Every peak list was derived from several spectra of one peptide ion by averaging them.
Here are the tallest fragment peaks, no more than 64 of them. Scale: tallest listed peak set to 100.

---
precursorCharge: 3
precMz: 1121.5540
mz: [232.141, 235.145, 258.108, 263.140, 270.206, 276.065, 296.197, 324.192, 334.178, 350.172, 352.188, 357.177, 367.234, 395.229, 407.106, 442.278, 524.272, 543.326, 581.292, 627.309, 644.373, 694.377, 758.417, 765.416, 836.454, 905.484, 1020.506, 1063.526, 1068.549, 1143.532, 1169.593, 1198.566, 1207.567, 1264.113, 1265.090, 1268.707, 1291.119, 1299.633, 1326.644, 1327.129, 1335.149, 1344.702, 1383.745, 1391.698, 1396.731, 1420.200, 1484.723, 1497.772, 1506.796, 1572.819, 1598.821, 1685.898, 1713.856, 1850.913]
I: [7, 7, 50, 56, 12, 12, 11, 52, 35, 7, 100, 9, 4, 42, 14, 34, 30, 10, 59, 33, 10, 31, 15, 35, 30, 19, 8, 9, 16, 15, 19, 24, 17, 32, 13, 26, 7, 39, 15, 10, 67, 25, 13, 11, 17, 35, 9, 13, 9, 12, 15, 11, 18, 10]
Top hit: Q[-17.0265]LVAEGIAAIQC[+57.0215]GAFHN[+0.9840]TTGGLTYFNTTPLGR
Assignment confidence: 0.99
Molecular formula: C149H228N40O47S; Calculated monoisotopic mass: 3361.6401 Da; Explained intensity: 68%; Protein's organism: Escherichia coli; Order not fixed by the main ion series: Q1-V3, G13-F15, G20-L22, P29-L30, G31-R32
Fragment annotation: y2 at 232.14, internal AEG at 258.11, a3 at 296.20, b3 at 324.19, internal VAEG at 357.18, a4 at 367.23, b4 at 395.23, y4 at 442.28, b5 at 524.27, y5 at 543.33, b6 at 581.29, y6 at 644.37, b7 at 694.38, y7 at 758.42, b8 at 765.42, b9 at 836.45, y8 at 905.48, y20²⁺ at 1063.53, y9 at 1068.55, y21²⁺ at 1143.53, y10 at 1169.59, y22-H2O²⁺ at 1198.57, y22²⁺ at 1207.57, y23²⁺ at 1264.11, y24-NH3²⁺ at 1291.12, y24²⁺ at 1299.63, y25-NH3²⁺ at 1326.64, y25-NH3²⁺ 13C at 1327.13, y25²⁺ at 1335.15, y26²⁺ at 1391.70, y13 at 1396.73, y27²⁺ at 1420.20, y28²⁺ at 1484.72, y14 at 1497.77, y15 at 1598.82, y16 at 1713.86, y17 at 1850.91

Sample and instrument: Sample origin: Escherichia coli. Spectra were acquired by HCD fragmentation.